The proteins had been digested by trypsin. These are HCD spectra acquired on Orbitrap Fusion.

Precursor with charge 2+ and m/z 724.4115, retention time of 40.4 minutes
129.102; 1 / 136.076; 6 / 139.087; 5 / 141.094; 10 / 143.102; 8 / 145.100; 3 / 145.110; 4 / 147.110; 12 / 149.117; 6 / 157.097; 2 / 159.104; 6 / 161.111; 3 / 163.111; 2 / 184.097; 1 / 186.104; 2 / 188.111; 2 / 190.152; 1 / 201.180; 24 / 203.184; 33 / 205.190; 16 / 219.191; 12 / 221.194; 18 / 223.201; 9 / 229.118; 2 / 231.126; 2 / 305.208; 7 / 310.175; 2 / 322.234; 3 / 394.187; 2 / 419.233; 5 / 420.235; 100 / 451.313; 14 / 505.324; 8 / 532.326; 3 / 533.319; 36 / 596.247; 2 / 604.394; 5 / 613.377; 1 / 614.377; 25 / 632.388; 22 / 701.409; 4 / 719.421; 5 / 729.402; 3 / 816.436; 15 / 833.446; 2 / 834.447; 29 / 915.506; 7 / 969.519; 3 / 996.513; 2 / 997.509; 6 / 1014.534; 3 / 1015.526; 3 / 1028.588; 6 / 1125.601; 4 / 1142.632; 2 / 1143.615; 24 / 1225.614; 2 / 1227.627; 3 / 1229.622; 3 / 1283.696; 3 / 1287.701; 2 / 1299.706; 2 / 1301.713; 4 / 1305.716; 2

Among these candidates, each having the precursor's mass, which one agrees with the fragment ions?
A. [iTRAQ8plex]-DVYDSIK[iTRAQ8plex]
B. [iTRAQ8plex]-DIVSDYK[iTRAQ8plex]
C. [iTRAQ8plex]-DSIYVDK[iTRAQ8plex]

B: [iTRAQ8plex]-DIVSDYK[iTRAQ8plex]. Matched b and y ions: 4 for A, 12 for B and 4 for C.

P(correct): 99%
Explained peaks:
136.076,immonium Y
420.235,b1
451.313,y1
505.324,a2
533.319,b2
604.394,a3
614.377,y2
632.388,b3
701.409,b4-H2O
719.421,b4
729.402,y3
816.436,y4
834.447,b5
915.506,y5
969.519,a6
997.509,b6
1028.588,y6